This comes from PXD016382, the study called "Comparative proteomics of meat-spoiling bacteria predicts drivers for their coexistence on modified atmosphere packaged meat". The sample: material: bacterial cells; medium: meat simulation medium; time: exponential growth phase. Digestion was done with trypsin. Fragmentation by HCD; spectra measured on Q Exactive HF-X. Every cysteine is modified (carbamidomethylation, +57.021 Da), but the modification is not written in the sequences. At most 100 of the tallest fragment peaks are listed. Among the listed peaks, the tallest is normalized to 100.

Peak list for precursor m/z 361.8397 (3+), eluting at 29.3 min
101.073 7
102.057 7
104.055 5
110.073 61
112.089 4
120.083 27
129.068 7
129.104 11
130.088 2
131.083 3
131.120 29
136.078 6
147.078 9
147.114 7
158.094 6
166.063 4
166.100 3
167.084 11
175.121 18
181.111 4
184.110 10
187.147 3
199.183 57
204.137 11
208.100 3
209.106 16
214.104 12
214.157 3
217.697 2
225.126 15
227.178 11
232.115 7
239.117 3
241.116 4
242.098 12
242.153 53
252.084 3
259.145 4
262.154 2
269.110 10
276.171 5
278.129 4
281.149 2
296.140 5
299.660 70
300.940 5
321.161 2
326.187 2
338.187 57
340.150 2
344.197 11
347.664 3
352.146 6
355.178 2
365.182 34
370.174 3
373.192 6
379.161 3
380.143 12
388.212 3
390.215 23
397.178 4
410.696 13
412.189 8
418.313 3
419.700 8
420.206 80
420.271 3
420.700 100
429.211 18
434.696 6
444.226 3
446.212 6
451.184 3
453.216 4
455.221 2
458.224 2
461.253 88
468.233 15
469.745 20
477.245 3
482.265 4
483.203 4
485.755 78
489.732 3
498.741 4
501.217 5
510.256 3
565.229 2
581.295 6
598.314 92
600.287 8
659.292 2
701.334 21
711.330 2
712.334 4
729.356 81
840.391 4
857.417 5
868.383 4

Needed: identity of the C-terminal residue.
It is arginine (R).

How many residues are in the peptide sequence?
A total of 9 residues.

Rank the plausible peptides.
SSAHTFDYR
Confidence in the match: confident, 99%

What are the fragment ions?
110.073 is H immonium | 112.089 is R-NH3 immonium | 120.083 is F immonium | 136.078 is Y immonium | 147.078 is a2 | 158.094 is y1-NH3 | 175.121 is y1 | 321.161 is y2-NH3 | 338.187 is y2 | 410.696 is y6-H2O²⁺ | 419.700 is y6²⁺ | 446.212 is y7-H2O²⁺ | 453.216 is y3 | 455.221 is y7²⁺ | 489.732 is y8-H2O²⁺ | 498.741 is y8²⁺ | 600.287 is y4 | 701.334 is y5
Probably mixed in: ILQMHANTR (3+, m/z 361.87): 227.178 is b2 | 276.171 is y2 | 390.215 is y3 | 461.253 is y4 | 598.314 is y5 | 729.356 is y6 | 857.417 is y7